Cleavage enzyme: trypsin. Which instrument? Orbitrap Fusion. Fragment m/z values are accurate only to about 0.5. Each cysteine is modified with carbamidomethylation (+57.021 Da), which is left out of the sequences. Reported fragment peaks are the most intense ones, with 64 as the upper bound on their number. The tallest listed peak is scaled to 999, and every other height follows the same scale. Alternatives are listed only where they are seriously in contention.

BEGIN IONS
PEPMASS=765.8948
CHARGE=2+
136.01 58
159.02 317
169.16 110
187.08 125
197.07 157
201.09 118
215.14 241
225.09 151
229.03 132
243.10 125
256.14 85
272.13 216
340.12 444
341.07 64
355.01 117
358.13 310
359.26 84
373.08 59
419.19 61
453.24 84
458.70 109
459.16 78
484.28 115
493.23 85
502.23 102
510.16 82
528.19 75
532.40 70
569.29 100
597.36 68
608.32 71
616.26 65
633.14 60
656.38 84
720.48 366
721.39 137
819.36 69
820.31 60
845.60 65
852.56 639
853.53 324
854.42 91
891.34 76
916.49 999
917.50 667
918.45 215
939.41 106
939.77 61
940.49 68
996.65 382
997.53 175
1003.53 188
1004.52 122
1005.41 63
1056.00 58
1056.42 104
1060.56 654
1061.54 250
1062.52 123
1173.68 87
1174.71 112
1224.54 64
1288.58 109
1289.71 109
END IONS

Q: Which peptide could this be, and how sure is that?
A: ELDLGSPVSTLM[+15.9949]PR [almost certain]

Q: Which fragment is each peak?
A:
215.14	a2
225.09	b2-H2O
243.10	b2
272.13	y2
340.12	b3-H2O
358.13	b3
359.26	b3 13C
419.19	y3
453.24	b4-H2O
458.70	y8²⁺
493.23	y9-H2O²⁺
502.23	y9²⁺
510.16	b5-H2O
528.19	b5
532.40	y4
597.36	b6-H2O
616.26	y5-NH3
720.48	y6
721.39	y6 13C
819.36	y7
916.49	y8
917.50	y8 13C
1003.53	y9
1004.52	y9 13C
1060.56	y10
1061.54	y10 13C
1173.68	y11
1288.58	y12
1289.71	y12 13C

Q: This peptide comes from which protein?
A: Inactive TPR repeat-containing thioredoxin TTL3 (TTL3, Q9SIN1), residues 37 to 50; the same sequence is also encoded elsewhere (other genes: 2).